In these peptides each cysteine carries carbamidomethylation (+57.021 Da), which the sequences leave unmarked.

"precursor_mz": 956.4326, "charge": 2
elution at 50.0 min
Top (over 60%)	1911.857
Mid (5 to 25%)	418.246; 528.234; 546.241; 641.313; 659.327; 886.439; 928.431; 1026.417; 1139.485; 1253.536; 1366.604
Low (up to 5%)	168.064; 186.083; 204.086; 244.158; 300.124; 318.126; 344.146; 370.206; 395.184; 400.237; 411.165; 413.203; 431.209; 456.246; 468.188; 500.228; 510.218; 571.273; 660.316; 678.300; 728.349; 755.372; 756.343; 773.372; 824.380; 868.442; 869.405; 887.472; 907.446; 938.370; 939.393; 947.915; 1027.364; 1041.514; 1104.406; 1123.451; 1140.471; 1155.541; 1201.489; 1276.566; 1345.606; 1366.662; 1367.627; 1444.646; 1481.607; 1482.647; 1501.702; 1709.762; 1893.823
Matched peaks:
411.165 y3
468.188 y4
939.393 y8
1026.417 y9
1139.485 y10
1253.536 y11
1366.604 y12
1709.762 y15
318.126 b3
431.209 b4
546.241 b5
659.327 b6
773.372 b7
886.439 b8
1345.606 b12
1501.702 b14
370.206 y4-98
928.431 y9-98
1041.514 y10-98
1155.541 y11-98
300.124 b3-18
413.203 b4-18
528.234 b5-18
641.313 b6-18
755.372 b7-18
756.343 b7-17
868.442 b8-18
907.446 parent-98^2+
947.915 parent-17^2+
1911.857 parent
344.146 int(DLD)
456.246 int(LDLN)
Leading candidate: TTDLDLNISDEQVGS(ph)PK, 99%
Precursor mass error: -0.2 ppm | Cleavages seen: 11 of 16 | Measured neutral mass: 1910.851 Da | Order taken from the database: D10-Q12, S15-K17

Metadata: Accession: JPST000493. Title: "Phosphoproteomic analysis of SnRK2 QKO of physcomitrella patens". Sample details: organism: Physcomitrella patens. For digestion, trypsin was used. Measurements were performed with TripleTOF 5600 as the instrument.